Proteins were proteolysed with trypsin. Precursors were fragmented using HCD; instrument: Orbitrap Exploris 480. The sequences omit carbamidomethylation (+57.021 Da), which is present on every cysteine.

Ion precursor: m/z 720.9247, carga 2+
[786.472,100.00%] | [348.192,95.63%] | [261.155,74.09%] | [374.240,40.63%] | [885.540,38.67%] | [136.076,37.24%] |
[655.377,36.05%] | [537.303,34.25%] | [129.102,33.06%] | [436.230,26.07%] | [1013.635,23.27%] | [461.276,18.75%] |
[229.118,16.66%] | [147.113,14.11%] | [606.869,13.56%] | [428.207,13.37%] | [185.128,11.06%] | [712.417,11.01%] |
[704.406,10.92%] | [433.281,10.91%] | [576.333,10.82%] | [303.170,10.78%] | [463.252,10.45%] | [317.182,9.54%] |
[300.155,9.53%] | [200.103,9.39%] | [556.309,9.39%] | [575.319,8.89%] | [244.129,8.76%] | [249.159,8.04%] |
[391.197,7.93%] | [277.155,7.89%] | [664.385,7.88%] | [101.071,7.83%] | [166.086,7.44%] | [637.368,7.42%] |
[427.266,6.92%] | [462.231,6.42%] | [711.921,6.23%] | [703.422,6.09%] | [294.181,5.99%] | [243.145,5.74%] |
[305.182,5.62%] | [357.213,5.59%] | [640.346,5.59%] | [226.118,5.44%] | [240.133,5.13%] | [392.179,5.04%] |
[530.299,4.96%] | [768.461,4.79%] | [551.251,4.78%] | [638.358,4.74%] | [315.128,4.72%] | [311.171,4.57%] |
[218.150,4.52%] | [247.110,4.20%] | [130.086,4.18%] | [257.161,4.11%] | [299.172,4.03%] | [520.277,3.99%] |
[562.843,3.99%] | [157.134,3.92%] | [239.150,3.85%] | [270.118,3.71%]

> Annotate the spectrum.
147.113 is y1+; 218.150 is y2+; 305.182 is y3+; 463.252 is y5+; 576.333 is y6+; 786.472 is y8+; 885.540 is y9+; 1013.635 is y10+; 606.869 is y12++; 664.385 is y13++; 229.118 is b2+; 300.155 is b3+; 556.309 is b5+; 655.377 is b6+; 129.102 is y1-H2O+; 130.086 is y1-NH3+; 768.461 is y8-H2O+; 562.843 is y11-NH3++; 637.368 is b6-H2O+; 711.921 is precursor-H2O++; 712.417 is precursor-NH3++; 315.128 is int(DAQ); 427.266 is int(AQKV); 101.071 is immonium Q

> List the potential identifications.
LDAQKVPILGTSAK
Posterior probability: 0.99

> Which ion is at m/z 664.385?
The peak at m/z 664.385 is the ion y13++, which here means the last 13 residues (DAQKVPILGTSAK), charge 2+.